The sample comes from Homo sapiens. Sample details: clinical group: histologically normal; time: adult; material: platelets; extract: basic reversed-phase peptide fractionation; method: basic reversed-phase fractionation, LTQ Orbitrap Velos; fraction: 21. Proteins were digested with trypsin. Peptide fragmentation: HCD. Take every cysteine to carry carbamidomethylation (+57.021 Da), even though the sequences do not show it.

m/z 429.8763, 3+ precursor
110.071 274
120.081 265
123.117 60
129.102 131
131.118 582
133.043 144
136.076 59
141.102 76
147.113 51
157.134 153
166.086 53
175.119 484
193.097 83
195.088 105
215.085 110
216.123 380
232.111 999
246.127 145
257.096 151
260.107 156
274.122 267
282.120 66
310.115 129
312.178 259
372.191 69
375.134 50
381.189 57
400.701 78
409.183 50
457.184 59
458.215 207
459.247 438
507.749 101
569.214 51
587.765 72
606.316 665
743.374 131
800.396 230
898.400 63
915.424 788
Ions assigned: 232.11 = internal CV-CO | 915.42 = y7 | 606.32 = y4 | 175.12 = y1 | 459.25 = y3 | 110.07 = imm H | 274.12 = b2 | 120.08 = imm F | 312.18 = y2 | 800.40 = y6 | 458.22 = y7(2+) | 260.11 = internal CV | 246.13 = a2 | 133.04 = imm C(cam) | 743.37 = y5 | 310.12 = internal N[Deamidated]GH | 195.09 = internal GH | 507.75 = y8(2+) | 400.70 = y6(2+) | 587.77 = y9(2+) | 372.19 = y5(2+) | 898.40 = y7-NH3 | 457.18 = internal N[Deamidated]GHF | 409.18 = internal VN[Deamidated]GH | 375.13 = internal CVN[Deamidated]
Peptide matches: {"LCVN[Deamidated]GHFFHR": 0.99}
Mods: deamidation on N4
Formula: C58H82N18O14S
Explained intensity: 75%
Cleavages seen: 9 of 9
Protein: [F-actin]-monooxygenase MICAL1 (MICAL1, Q8TDZ2)
Taxon: Homo sapiens
Observed mass: 1286.607 Da
Residues the ladder does not order: none